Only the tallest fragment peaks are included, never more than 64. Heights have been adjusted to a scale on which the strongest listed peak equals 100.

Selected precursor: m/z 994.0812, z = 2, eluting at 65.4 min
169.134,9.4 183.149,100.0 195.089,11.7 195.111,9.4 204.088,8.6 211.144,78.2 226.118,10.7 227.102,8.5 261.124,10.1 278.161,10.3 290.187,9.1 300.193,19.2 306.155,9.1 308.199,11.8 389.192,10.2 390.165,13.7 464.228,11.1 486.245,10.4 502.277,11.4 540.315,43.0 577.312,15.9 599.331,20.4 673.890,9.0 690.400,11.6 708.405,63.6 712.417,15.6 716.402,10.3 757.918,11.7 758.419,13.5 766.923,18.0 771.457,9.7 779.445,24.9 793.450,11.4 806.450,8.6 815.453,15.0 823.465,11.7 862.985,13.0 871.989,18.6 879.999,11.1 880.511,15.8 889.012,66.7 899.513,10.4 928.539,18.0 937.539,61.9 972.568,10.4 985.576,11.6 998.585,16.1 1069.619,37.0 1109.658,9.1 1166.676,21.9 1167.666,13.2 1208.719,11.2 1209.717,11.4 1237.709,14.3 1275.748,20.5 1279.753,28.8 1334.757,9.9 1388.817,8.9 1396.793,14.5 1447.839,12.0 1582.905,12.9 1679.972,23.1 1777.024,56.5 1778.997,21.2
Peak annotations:
y5: 540.315
y7: 708.405
y8: 779.445
y13: 1275.748
y14: 1388.817
y16: 1582.905
y17: 1679.972
y18: 1777.024
y18++: 889.012
y19++: 937.539
b2: 211.144
b3: 308.199
b6: 599.331
b7: 712.417
b11: 1109.658
b12: 1208.719
b13: 1279.753
b15: 1447.839
b18++: 871.989
b19++: 928.539
y7-H2O: 690.400
y18-H2O++: 879.999
b3-H2O: 290.187
b18-H2O++: 862.985
a2: 183.149
prec-NH3++: 985.576
int. GH: 195.089
int. PAH: 306.155
int. PPGH: 389.192
int. PAHGT: 464.228
int. PPPGH: 486.245
int. PPGHI: 502.277
int. PAHGTL: 577.312
b12 iso1: 1209.717
Peptide call: LPPPGHIGLVQVAPAHGTLL 99%
Mods: none; Chemical formula: C93H151N25O23; Theoretical neutral mass: 1986.1415 Da; Error: +3.2 ppm; Cleavages seen: 12 of 19; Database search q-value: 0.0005; From protein: Uncharacterized protein (HERILL_LOCUS4053, A0A7R8UJ14); Protein's organism: Hermetia illucens; Order taken from the database: G5-H6, G8-Q11, P14-A15, H16-T18

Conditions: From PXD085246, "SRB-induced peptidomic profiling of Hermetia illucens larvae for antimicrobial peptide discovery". The sample under study is from Hermetia illucens. The study looks for antimicrobial peptides that black soldier fly larvae make when challenged with the sulfate-reducing bacterium Desulfovibrio vulgaris. Fifth-instar larvae injected with D. vulgaris were compared with untreated control larvae by peptidomics, and upregulated peptides were screened as antimicrobial candidates. Sample conditions: material: whole larvae; time: fifth-instar larvae, 24 h after challenge; treatment: untreated control; extract: 8 M urea lysate, ultrafiltration filtrate (peptides). Measurement was carried out with no protease digestion. The peptide ions were fragmented by HCD; the mass spectrometer was Q Exactive HF-X.